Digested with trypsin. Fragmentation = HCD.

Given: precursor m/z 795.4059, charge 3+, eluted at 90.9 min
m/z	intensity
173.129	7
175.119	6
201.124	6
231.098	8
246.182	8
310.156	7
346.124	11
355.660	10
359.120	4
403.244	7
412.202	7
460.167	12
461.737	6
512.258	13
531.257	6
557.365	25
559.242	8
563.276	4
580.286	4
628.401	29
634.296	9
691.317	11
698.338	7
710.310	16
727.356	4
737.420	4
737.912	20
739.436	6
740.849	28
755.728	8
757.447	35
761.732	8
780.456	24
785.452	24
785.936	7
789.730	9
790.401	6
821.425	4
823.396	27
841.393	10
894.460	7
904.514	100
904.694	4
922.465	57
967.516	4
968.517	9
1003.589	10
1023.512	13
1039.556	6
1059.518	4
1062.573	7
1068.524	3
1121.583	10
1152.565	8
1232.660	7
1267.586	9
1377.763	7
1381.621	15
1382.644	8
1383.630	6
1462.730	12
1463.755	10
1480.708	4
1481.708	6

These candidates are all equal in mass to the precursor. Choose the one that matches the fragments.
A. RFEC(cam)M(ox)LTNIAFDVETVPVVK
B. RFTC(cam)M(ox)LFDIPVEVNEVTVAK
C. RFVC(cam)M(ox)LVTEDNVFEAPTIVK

Choose C, RFVC(cam)M(ox)LVTEDNVFEAPTIVK. Ion matches (b and y): 2 for A, 0 for B and 25 for C.

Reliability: 99%
What each peak is: y2 = 246.182, y5 = 557.365, y6 = 628.401, y7 = 757.447, y8 = 904.514, y9 = 1003.589, y11 = 1232.660, y13 = 1462.730, b3 = 403.244, b4 = 563.276, b5 = 710.310, b5++ = 355.660, b6 = 823.396, b6++ = 412.202, b7 = 922.465, b7++ = 461.737, b8 = 1023.512, b8++ = 512.258, b9 = 1152.565, b10 = 1267.586, b10++ = 634.296, b11 = 1381.621, b11++ = 691.317, b12 = 1480.708, b12++ = 740.849, y7-H2O = 739.436, p-NH3+++ = 789.730, internal VT-CO = 173.129, internal VT = 201.124, internal TE = 231.098, internal TED = 346.124, internal EDN = 359.120, internal TEDN = 460.167, b12 isotope = 1481.708